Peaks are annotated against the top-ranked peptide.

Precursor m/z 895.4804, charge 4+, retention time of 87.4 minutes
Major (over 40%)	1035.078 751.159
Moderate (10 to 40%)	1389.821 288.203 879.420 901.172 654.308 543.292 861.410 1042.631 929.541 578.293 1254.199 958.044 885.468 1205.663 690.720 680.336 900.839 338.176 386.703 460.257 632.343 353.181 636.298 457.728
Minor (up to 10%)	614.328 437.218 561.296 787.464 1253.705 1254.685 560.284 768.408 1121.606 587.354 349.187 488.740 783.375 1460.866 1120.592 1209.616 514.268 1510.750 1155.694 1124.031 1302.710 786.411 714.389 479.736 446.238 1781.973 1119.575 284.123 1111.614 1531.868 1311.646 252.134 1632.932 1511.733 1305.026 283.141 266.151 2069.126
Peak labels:
- int(PPG), 252.13
- int(APP), 266.15
- int(PGGA), 283.14
- b3-H2O, 284.12
- y2, 288.20
- int(TPPG), 353.18
- int(PPPPA), 460.26
- y5, 587.35
- b7-H2O, 636.30
- b7, 654.31
- y7, 787.46
- b10-H2O, 861.41
- b10, 879.42
- y29^3, 900.84
- y29^3 isotope, 901.17
- y9, 929.54
- y20^2, 958.04
- y22^2, 1035.08
- y10, 1042.63
- y11, 1155.69
- y27^2, 1253.71
- y27^2 isotope, 1254.20
- y13, 1389.82
- y14, 1460.87
- b17, 1510.75
- y15, 1531.87
- y16, 1632.93
- y22, 2069.13
Putative peptide: EATPPGTPGAPPPPATAPGPGGATAAPHLLAASILADLR [90%]
Mods: none
Elemental formula: C160H256N44O49
Monoisotopic mass: 3577.8893 Da
Matched intensity: 55%
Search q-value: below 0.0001

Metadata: The sample comes from Mus musculus. The enzyme used for digestion was trypsin. Note that the data were acquired on Q Exactive HF-X with HCD fragmentation.